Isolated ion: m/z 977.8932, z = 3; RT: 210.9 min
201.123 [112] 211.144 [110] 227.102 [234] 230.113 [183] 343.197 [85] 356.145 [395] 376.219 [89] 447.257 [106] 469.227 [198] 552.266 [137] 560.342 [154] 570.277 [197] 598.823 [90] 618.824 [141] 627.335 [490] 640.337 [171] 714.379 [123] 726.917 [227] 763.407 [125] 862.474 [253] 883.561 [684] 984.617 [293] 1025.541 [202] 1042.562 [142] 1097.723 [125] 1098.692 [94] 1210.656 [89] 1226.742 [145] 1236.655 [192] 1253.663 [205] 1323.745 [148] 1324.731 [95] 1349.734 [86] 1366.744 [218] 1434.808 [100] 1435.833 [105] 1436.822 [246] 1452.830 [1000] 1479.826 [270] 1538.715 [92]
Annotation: 211.144: int LP, 227.102: int PE, 230.113: int TQ, 356.145: int PEE, 376.219: y(3), 447.257: y(4), 469.227: int LPEE, 560.342: y(5), 570.277: int PEELT, 598.823: b(10)++, 618.824: b(11)-NH3++, 627.335: b(11)++, 726.917: y(13)++, 763.407: b(7), 862.474: b(8), 883.561: y(8), 984.617: y(9), 1025.541: b(9), 1226.742: y(11), 1236.655: b(11)-NH3, 1253.663: b(11), 1349.734: b(12)-NH3, 1366.744: b(12), 1434.808: y(13)-H2O, 1452.830: y(13), 1479.826: b(13)
Sequence: VLVAQHDVYK[+43.0058]GLLPEELTPLILATQK
Assignment confidence: highly likely, 95%
Modified residues: carbamylation on K10
Formula: C135H223N33O39
Mass error: +3.3 ppm
Share of listed intensity explained: 78%
Cleavages seen: 13 of 25
Residues whose order the peaks leave open: V1-D7, P14-E15, E16-L17, P19-I21, T24-K26

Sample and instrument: The sample was obtained from Homo sapiens. Recorded for this sample: strain: LoVo. Cleavage enzyme: trypsin. The fragmentation method was HCD.